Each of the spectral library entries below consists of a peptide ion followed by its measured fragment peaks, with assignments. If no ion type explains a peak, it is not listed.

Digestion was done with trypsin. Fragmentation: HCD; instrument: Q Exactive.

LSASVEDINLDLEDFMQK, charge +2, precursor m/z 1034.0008
m/z 101.0713 intensité 24 Imm-Q
m/z 120.0808 intensité 100 Imm-F
m/z 129.1021 intensité 51 y1-H2O
m/z 130.0863 intensité 23 y1-NH3
m/z 147.1126 intensité 33 y1
m/z 159.0764 intensité 35 internal SA
m/z 159.1126 intensité 31 internal SV-CO
m/z 173.1284 intensité 37 a2
m/z 183.1129 intensité 61 b2-H2O
m/z 187.1068 intensité 39 internal SV
m/z 201.1232 intensité 74 b2
m/z 228.1343 intensité 25 internal IN
m/z 254.1498 intensité 70 b3-H2O
m/z 258.1435 intensité 43 y2-NH3
m/z 275.1709 intensité 20 y2
m/z 341.1810 intensité 60 b4-H2O
m/z 343.1606 intensité 25 internal DIN
m/z 359.1977 intensité 38 b4
m/z 406.2107 intensité 35 y3
m/z 431.1766 intensité 23 internal SVED
m/z 553.2789 intensité 24 y4
m/z 668.3007 intensité 33 y5
m/z 797.3536 intensité 23 y6
m/z 910.4231 intensité 30 y7
m/z 1025.4514 intensité 44 y8
Estimated probability: 0.99

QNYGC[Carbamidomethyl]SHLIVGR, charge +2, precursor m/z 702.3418
m/z 101.0707 intensité 33 a1
m/z 110.0710 intensité 41 Imm-H
m/z 136.0748 intensité 99 Imm-Y
m/z 175.1181 intensité 56 y1
m/z 199.1791 intensité 38 internal LI-CO
m/z 225.0972 intensité 50 b2-H2O
m/z 226.0809 intensité 35 b2-NH3
m/z 227.1743 intensité 34 internal LI
m/z 232.1389 intensité 84 y2
m/z 243.1069 intensité 46 b2
m/z 331.2064 intensité 74 y3
m/z 338.1797 intensité 33 internal SHL
m/z 444.2903 intensité 65 y4
m/z 446.1658 intensité 27 b4-NH3
m/z 557.3741 intensité 42 y5
m/z 693.3351 intensité 46 parent-H2O^2+
m/z 693.8350 intensité 100 parent-NH3^2+
m/z 694.4315 intensité 26 y6
m/z 781.4673 intensité 42 y7
m/z 998.5151 intensité 59 y9
m/z 1161.5778 intensité 36 y10
Estimated probability: 0.99

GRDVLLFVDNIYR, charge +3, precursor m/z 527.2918
m/z 120.0805 intensité 100 Imm-F
m/z 136.0752 intensité 18 Imm-Y
m/z 158.0910 intensité 5 y1-NH3
m/z 175.1182 intensité 23 y1
m/z 197.1024 intensité 4 b2-NH3
m/z 219.1482 intensité 15 internal FV-CO
m/z 230.0756 intensité 12 internal DN
m/z 247.1437 intensité 5 internal FV
m/z 321.1533 intensité 10 y2-NH3
m/z 329.1540 intensité 14 b3
m/z 338.1803 intensité 13 y2
m/z 343.1598 intensité 4 internal DNI
m/z 400.2272 intensité 5 a4
m/z 428.2244 intensité 11 b4
m/z 451.2641 intensité 6 y3
m/z 513.3142 intensité 12 a5
m/z 541.3054 intensité 43 b5
m/z 548.2813 intensité 7 y4-NH3
m/z 565.3065 intensité 29 y4
m/z 626.3957 intensité 24 a6
m/z 654.3892 intensité 40 b6
m/z 663.3014 intensité 7 y5-NH3
m/z 680.3317 intensité 47 y5
m/z 773.4620 intensité 14 a7
m/z 779.4020 intensité 22 y6
m/z 801.4577 intensité 21 b7
m/z 926.4714 intensité 10 y7
Estimated probability: 0.99

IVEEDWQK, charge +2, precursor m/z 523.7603
m/z 101.0708 intensité 4 Imm-Q
m/z 102.0550 intensité 5 Imm-E
m/z 129.1017 intensité 25 y1-H2O
m/z 130.0855 intensité 10 y1-NH3
m/z 147.1120 intensité 16 y1
m/z 159.0906 intensité 25 Imm-W
m/z 185.1639 intensité 100 a2
m/z 201.1223 intensité 14 internal VE-CO
m/z 213.1587 intensité 22 b2
m/z 229.1162 intensité 7 internal VE
m/z 257.1591 intensité 8 y2-H2O
m/z 258.1429 intensité 14 y2-NH3
m/z 274.1177 intensité 4 internal DW-CO
m/z 275.1700 intensité 11 y2
m/z 302.1111 intensité 6 internal DW
m/z 315.1428 intensité 6 internal WQ
m/z 356.1066 intensité 8 internal EED-H2O
m/z 374.1163 intensité 6 internal EED
m/z 461.2492 intensité 11 y3
m/z 576.2755 intensité 9 y4
m/z 705.3154 intensité 10 y5
m/z 816.3516 intensité 10 y6-H2O
m/z 834.3571 intensité 34 y6
m/z 933.4283 intensité 15 y7
Estimated probability: 0.99

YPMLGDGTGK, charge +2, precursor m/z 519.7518
m/z 104.0531 intensité 15 Imm-M
m/z 129.1015 intensité 24 y1-H2O
m/z 130.0862 intensité 13 y1-NH3
m/z 136.0750 intensité 100 Imm-Y
m/z 147.1126 intensité 15 y1
m/z 201.1044 intensité 41 internal PM-CO
m/z 204.1340 intensité 16 y2
m/z 229.0991 intensité 35 internal PM
m/z 233.1278 intensité 28 a2
m/z 261.1227 intensité 11 b2
m/z 342.1810 intensité 13 internal PML
m/z 344.1908 intensité 9 y4-H2O
m/z 362.2012 intensité 27 y4
m/z 438.2165 intensité 37 y9^2+
m/z 514.2317 intensité 9 internal PMLGD
m/z 516.2402 intensité 10 y6-H2O
m/z 534.2476 intensité 35 y6
m/z 647.3335 intensité 42 y7
m/z 778.3726 intensité 42 y8
m/z 875.4233 intensité 12 y9
Estimated probability: 0.99